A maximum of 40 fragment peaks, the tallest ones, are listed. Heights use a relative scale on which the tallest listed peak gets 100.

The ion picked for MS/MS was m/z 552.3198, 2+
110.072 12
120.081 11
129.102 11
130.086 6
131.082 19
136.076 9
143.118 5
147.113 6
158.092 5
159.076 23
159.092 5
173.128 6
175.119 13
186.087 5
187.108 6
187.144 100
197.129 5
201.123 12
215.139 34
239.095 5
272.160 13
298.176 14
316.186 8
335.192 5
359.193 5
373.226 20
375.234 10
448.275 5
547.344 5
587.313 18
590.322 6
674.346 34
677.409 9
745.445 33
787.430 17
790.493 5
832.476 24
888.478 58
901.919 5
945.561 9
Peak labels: 147.11 y1, 335.19 y3, 448.28 y4, 547.34 y5, 745.45 y7, 373.23 y7++, 832.48 y8, 945.56 y9, 159.08 b2, 272.16 b3, 359.19 b4, 129.10 y1-H2O, 130.09 y1-NH3, 316.19 y6-NH3++, 131.08 a2, 298.18 int. LSP
Putative peptide: SALSPTVLTSK - firm
PTMs: none; Elemental formula: C48H86N12O17; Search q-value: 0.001; Protein match: WD40 repeat protein (A0A0F7SS55); Precursor neutral mass: 1102.625 Da; Residues whose order the peaks leave open: S1-A2, P5-T6, T9-S10

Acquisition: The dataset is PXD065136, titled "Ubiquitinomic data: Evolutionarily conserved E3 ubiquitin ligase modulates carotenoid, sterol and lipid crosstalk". The sample comes from Phaffia rhodozyma. The sample: strain: CBS 6938; material: cells; time: 12 h culture; extract: K-ε-GG ubiquitin remnant peptide enrichment. Digestion protease: trypsin. The mass spectrometer used was Q Exactive HF-X, with HCD as the fragmentation method.